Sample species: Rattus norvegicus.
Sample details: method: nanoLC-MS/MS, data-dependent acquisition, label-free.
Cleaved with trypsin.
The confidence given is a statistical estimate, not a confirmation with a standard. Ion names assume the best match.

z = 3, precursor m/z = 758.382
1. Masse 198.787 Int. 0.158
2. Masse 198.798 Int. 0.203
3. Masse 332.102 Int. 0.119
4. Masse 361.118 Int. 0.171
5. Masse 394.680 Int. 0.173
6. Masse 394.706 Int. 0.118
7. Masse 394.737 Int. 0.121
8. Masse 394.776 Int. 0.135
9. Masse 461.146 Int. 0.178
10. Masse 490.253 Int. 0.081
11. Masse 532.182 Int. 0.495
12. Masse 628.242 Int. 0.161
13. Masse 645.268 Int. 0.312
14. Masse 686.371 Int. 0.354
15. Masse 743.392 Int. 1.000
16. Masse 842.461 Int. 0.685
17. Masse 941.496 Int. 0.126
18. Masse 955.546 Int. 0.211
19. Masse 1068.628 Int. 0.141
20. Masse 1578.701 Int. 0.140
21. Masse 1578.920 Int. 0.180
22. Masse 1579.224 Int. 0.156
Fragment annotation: 490.253 -> y4 | 686.371 -> y6 +PV | 743.392 -> y7 +G | 842.461 -> y8 +V | 955.546 -> y9 +L | 1068.628 -> y10 +L | 332.102 -> b3 +[+57.0215]-GGC[+57.0215] | 461.146 -> b4 +E | 532.182 -> b5 +A | 645.268 -> b6 +I | 361.118 -> internal C[+57.0215]EA
Rank 1: [+57.0215]-GGC[+57.0215]EAIVDTGTSLLVGPVDEVK (0.40)
Precursor neutral mass: 2272.124 Da